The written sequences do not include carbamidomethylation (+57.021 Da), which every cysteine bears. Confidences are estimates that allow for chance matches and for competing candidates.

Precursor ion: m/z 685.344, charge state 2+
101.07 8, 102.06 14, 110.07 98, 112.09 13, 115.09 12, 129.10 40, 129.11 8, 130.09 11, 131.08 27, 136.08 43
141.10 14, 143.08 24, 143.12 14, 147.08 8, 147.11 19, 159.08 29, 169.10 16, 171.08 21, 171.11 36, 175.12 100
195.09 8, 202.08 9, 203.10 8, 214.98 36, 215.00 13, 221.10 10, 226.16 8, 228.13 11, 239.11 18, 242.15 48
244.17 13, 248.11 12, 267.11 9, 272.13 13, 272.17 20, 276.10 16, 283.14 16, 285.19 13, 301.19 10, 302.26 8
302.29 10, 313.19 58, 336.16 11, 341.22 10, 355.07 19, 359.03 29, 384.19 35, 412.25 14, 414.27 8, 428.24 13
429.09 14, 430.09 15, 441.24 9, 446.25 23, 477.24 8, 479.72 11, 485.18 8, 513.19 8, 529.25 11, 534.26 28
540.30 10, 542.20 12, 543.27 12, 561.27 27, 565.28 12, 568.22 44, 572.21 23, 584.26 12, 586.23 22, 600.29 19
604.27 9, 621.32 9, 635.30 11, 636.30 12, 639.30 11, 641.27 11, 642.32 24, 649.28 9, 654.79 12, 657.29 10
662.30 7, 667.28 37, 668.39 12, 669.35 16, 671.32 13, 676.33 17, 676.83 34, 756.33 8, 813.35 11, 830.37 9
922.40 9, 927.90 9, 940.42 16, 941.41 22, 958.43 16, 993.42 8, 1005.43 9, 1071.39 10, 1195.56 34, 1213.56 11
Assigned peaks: 175.12 [y1 +R], 446.25 [y3 +RD], 561.27 [y4 +D], 830.37 [y7 +GPD], 958.43 [y9 +GA], 479.72 [y9++], 529.25 [y10++ +V], 600.29 [y12++ +AA], 171.11 [b2 +VA], 242.15 [b3 +A], 313.19 [b4 +A], 412.25 [b5 +V], 1195.56 [b13], 272.13 [y2-H2O], 428.24 [y3-H2O], 543.27 [y4-H2O], 756.33 [y6-NH3], 813.35 [y7-NH3], 940.42 [y9-H2O], 941.41 [y9-NH3], 143.12 [a2], 285.19 [a4], 676.33 [p-H2O++], 676.83 [p-NH3++], 228.13 [AVG internal], 283.14 [GAGP internal], 112.09 [immonium R-NH3], 129.11 [immonium R]
First choice: VAAAVGAGPDDRDR, very high
Elemental formula: C55H92N20O21; Intensity explained: 34%; Cleavages seen: 8 of 13; Source protein: CBS domain-containing protein (Esi_0060_0117, D8LQV3); Protein's organism: Ectocarpus siliculosus

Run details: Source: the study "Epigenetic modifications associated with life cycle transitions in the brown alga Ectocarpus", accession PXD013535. The sample comes from Ectocarpus siliculosus. Conditions of this sample: strain: Ec32; material: histones from isolated nuclei; extract: acid-extracted histones, SDS-PAGE gel band, protease digest. The proteins had been digested by trypsin. Peptides were fragmented with HCD and the spectra were recorded on Q Exactive HF-X.